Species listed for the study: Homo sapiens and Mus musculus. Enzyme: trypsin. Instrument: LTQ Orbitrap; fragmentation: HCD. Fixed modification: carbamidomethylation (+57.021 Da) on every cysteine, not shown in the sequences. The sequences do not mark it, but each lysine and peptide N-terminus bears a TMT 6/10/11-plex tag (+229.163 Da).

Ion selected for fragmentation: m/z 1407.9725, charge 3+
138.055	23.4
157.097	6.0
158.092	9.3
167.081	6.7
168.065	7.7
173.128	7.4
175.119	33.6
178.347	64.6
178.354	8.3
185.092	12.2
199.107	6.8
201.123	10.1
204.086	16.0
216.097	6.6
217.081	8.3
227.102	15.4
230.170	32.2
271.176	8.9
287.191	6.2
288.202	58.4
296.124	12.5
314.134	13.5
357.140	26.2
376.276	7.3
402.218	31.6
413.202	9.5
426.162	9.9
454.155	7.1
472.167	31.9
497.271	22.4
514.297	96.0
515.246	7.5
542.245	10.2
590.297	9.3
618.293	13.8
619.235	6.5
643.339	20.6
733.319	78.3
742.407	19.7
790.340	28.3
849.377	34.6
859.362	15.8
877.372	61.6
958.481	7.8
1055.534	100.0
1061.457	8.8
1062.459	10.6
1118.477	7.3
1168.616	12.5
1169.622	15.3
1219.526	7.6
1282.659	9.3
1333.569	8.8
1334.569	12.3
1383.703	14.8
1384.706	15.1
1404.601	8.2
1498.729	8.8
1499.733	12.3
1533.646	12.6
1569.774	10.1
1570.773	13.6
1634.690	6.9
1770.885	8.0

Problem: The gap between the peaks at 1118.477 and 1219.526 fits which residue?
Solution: The spacing of 101.049 matches threonine (T), whose residue mass is 101.048.

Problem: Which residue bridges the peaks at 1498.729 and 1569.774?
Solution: A gap of 71.045 fits alanine (A), residue mass 71.037.

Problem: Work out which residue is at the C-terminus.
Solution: Arginine, i.e. R.

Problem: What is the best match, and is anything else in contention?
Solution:
#1 GDSEDGSPSGTNAETPSGDDFSLSLADTNLPSEVEPELR, probability 0.99

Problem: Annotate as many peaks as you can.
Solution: 1055.534 -> y9 | 514.297 -> y4 | 733.319 -> b5 | 877.372 -> b7 | 288.202 -> y2 | 849.377 -> a7 | 175.119 -> y1 | 230.170 -> cleaved tag | 472.167 -> internal-PSGDD | 402.218 -> b2 | 790.340 -> b6 | 357.140 -> internal-DGSP | 497.271 -> y4-NH3 | 643.339 -> y5 | 742.407 -> y6 | 859.362 -> b7-H2O | 227.102 -> internal-EP | 1169.622 -> y10 isotope | 1384.706 -> y12 isotope | 1383.703 -> y12 | 618.293 -> b4 | 1570.773 -> y14 isotope | 314.134 -> internal-PSE | 1533.646 -> b14 | 1168.616 -> y10 | 296.124 -> internal-PSE-H2O | 1334.569 -> b12 isotope | 1499.733 -> y13 isotope | 185.092 -> internal-SP | 1062.459 -> b9 isotope | 542.245 -> internal-PSEVE | 201.123 -> internal-SL | 1569.774 -> y14 | 413.202 -> internal-PSEV | 590.297 -> a4 | 158.092 -> y1-NH3 | 1282.659 -> y11 | 271.176 -> y2-NH3 | 1498.729 -> y13 | 1061.457 -> b9 | 1333.569 -> b12 | 217.081 -> internal-SE | 1404.601 -> b13 | 958.481 -> y8 | 1219.526 -> b11 | 173.128 -> internal-SL-CO | 1118.477 -> b10 | 1634.690 -> b15 | 199.107 -> internal-TP | 167.081 -> internal-SP-H2O | 216.097 -> internal-TN | 619.235 -> internal-PSGDDF | 287.191 -> b1 | 157.097 -> internal-SP-CO